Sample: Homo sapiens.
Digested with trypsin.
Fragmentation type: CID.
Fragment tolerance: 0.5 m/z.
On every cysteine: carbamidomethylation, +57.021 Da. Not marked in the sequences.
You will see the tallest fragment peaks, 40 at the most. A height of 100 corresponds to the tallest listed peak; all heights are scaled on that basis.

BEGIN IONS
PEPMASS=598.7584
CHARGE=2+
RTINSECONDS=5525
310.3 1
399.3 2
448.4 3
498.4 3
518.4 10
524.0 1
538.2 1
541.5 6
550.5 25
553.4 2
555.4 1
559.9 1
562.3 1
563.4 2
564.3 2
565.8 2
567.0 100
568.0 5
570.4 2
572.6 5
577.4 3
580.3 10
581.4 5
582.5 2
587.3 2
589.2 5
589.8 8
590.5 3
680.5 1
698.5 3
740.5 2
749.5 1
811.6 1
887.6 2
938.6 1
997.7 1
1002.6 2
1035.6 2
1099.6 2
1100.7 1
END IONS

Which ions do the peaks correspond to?
448.4 y3
577.4 y4
740.5 y5
1002.6 y7
1099.6 y8
550.5 y8(2+)
749.5 b6
541.5 y8-H2O(2+)
589.8 precursor-H2O(2+)
1100.7 y8+i

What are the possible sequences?
* PPDM[Oxidation]YECLR | 99%

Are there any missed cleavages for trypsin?
None present.

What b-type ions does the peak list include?
b6.

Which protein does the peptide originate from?
Lumican (LUM, P51884), residues 322 to 330.

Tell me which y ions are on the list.
y3, y4, y5, y7 and y8.